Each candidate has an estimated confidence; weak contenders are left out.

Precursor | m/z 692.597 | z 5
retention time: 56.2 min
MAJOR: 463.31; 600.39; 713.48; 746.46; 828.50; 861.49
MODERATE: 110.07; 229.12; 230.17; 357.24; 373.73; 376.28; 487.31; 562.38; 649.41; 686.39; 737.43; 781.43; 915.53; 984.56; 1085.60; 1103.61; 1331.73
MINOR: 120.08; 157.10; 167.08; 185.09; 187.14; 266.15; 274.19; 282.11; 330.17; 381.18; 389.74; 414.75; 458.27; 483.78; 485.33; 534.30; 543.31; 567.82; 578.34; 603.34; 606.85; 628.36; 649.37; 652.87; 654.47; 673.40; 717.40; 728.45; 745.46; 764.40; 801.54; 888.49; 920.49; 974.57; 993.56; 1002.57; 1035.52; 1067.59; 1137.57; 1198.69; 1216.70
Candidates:
#1 (tmt)-AALC(cam)TELK(tmt)QPLTIQEVAPRPVGPQEVR: good
Matched intensity: 13%
Cleavages seen: 11 of 26
Measured neutral mass: 3457.949 Da
Assignments:
| m/z | ion |
|---|---|
| 737.43 | b9(2+) |
| 984.56 | y18-H2O(2+) |
| 781.43 | y14(2+) |
| 230.17 | tag ion |
| 673.40 | b8(2+) |
| 888.49 | y16(2+) |
| 717.40 | y13(2+) |
| 652.87 | y12(2+) |
| 603.34 | y11(2+) |
| 274.19 | y2 |
| 485.33 | b3 |
| 567.82 | y10(2+) |
| 266.15 | y4(2+) |
| 993.56 | y18(2+) |
Probable second peptide in the scan: (tmt)-GSLLIDSSTIDPSVSK(tmt), 3+, precursor 693.06. Ions: y1 376.28, y2 463.31, b3 487.31, y3 562.38, b4 600.39, y4 649.41, b5 713.48, y5 746.46, b6 828.50, y6 861.49, b7 915.53, y7 974.57, b8 1002.57, b9 1103.61, b10 1216.70, b11 1331.73

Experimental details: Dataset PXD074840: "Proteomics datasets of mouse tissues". The specimen is from Mus musculus. Tissue lysis in RIPA, acetone precipitation, trypsin digestion, TMT11plex labelling, ZIC-HILIC glycopeptide enrichment; Vanquish Neo nanoLC, Orbitrap Exploris 240, DDA stepped HCD. Recorded for this sample: strain: C57BL/6N; sex: male and female mixed in TMT set. Enzymatic digestion was performed using trypsin. Measured on Orbitrap Exploris 240 (HCD).